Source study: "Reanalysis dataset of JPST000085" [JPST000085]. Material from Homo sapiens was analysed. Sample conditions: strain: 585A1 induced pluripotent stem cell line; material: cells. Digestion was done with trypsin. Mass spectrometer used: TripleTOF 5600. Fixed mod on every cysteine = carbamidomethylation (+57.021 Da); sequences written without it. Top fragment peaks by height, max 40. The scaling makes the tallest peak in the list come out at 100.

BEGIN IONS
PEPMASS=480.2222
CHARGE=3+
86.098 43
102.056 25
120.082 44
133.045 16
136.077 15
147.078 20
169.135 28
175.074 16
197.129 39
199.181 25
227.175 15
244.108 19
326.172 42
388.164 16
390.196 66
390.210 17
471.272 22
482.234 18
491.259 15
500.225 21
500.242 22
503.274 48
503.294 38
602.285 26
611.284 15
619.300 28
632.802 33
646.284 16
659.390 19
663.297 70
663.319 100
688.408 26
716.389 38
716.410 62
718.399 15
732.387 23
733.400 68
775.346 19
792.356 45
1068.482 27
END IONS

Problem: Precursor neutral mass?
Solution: Multiplying (m/z − 1.00728) by 3 gives a neutral mass of 1437.645 Da.

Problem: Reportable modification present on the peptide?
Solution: Modifications to report: none.

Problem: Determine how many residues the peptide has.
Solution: Residue count: 12.

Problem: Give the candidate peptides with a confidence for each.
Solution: SSPVEFECINEK
Certainty: 0.99

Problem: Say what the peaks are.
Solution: 390.196: y3 | 503.274: y4 | 663.319: y5 | 792.356: y6 | 1068.482: y8 | 632.802: y10++ | 175.074: b2 | 500.242: b5 | 646.284: y5-NH3 | 775.346: y6-NH3 | 388.164: y6-NH3++ | 482.234: b5-H2O | 147.078: a2 | 326.172: int(PVE) | 602.285: int(PVEFE) | 86.098: immonium L/I | 102.056: immonium E | 120.082: immonium F | 133.045: immonium C(cam)